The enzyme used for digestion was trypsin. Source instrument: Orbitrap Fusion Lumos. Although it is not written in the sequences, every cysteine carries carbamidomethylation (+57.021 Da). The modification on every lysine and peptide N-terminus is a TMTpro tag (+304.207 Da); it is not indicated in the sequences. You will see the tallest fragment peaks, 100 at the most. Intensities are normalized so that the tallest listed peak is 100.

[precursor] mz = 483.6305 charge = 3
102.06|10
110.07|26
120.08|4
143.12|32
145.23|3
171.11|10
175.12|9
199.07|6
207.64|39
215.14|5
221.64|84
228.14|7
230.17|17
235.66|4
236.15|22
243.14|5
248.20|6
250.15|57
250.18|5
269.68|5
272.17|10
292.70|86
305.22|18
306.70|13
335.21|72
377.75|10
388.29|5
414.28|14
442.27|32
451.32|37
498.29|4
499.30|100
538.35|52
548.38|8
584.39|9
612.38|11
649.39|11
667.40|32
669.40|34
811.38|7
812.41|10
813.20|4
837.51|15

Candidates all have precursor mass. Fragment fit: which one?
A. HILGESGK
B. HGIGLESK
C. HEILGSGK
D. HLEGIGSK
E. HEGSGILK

Choose B, HGIGLESK. For the b and y ions, the match counts are 3 for A, 13 for B, 3 for C, 5 for D and 3 for E.

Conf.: very strong
Assignments: [(451.32, "y1"), (538.35, "y2"), (269.68, "y2^2"), (667.40, "y3"), (837.51, "y5"), (442.27, "b1"), (221.64, "b1^2"), (499.30, "b2"), (250.15, "b2^2"), (612.38, "b3"), (306.70, "b3^2"), (669.40, "b4"), (335.21, "b4^2"), (649.39, "y3-H2O"), (414.28, "a1"), (584.39, "a3"), (143.12, "internal GI-CO"), (171.11, "internal GI"), (228.14, "internal GIG"), (102.06, "imm. E"), (110.07, "imm. H"), (305.22, "tag ion")]